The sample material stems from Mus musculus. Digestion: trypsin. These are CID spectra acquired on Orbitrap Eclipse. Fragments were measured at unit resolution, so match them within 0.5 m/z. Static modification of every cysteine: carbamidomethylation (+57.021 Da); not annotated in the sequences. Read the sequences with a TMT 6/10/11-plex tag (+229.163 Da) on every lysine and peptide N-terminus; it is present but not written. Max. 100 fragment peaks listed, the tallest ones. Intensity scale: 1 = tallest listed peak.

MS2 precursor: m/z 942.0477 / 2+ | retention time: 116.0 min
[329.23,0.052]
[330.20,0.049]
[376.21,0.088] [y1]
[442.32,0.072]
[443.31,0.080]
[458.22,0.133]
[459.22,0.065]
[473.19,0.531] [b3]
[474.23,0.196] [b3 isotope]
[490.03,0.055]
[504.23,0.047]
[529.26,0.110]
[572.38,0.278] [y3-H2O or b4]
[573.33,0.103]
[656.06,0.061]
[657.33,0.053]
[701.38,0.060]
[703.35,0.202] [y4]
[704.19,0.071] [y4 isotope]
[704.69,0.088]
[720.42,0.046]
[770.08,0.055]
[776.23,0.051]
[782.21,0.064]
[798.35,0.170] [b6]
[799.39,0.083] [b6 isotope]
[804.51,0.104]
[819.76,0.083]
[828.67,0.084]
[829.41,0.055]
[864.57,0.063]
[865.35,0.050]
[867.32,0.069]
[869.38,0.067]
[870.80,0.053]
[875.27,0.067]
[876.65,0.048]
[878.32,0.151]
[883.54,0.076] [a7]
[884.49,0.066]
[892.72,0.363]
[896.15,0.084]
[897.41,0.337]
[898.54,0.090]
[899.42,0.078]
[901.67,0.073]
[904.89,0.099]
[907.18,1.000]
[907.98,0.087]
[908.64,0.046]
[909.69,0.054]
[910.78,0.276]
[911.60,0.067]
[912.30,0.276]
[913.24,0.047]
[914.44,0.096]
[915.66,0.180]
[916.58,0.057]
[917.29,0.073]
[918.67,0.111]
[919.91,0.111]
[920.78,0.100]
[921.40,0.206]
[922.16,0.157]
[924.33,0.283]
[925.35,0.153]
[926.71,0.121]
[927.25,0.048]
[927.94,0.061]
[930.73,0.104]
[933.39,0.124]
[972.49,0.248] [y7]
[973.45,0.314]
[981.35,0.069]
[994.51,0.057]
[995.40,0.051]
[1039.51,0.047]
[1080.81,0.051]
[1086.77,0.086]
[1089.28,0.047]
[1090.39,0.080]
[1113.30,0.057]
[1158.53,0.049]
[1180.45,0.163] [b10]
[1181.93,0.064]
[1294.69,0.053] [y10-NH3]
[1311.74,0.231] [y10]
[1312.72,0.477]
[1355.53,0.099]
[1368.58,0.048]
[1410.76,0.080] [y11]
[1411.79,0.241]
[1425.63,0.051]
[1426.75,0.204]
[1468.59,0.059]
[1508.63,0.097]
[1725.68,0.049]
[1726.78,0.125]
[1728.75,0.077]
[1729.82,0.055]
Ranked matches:
1) GADVPEIPGDLTLK, 0.98
Monoisotopic mass: 1882.0817 Da
Cleavages seen: 6 of 13
Protein: Rho GTPase-activating protein 32 (Arhgap32, Q811P8)
Taxon: Mus musculus